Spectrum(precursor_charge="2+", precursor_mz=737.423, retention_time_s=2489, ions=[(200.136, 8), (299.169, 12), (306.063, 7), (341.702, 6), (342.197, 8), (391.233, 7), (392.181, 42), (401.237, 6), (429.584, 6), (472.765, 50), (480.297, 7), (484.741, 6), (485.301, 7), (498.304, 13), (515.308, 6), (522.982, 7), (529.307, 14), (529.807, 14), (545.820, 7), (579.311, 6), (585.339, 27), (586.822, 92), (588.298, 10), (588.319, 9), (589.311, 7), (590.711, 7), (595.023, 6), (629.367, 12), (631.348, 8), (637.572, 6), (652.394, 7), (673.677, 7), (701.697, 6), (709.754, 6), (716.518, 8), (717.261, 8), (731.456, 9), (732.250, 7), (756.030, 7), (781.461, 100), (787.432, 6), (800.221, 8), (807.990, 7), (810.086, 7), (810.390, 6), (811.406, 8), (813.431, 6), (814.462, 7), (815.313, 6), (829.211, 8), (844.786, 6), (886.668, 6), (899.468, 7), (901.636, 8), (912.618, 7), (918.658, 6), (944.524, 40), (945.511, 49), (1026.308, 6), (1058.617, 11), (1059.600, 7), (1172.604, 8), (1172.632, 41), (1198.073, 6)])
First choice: NLAKASPVYLDILG
Reliability: secure
Chemical formula: C68H112N16O20
Share of listed intensity explained: 54%
Protein match: BDNF/NT-3 growth factors receptor (Ntrk2, P15209)
Precursor neutral mass: 1472.831 Da
Order not shown by the fragments: N1-A3, K4-A5, I12-G14
Peak assignments: b(3) at 299.169, b(5) at 498.304, b(6) at 585.339, b(7)^2+ at 341.702, b(8) at 781.461, b(8)^2+ at 391.233, b(9) at 944.524, b(9)^2+ at 472.765, b(10)^2+ at 529.307, b(11) at 1172.632, b(11)^2+ at 586.822, b(5)-H2O at 480.297, internal-YLD at 392.181, b(10)^2+ isotope at 529.807

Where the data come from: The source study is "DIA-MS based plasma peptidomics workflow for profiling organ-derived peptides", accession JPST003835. Sample origin: Mus musculus. Sample details: material: hippocampus; extract: endogenous peptide extract. No enzymatic digestion preceded the measurement of these peptides. Analysis was carried out on timsTOF HT.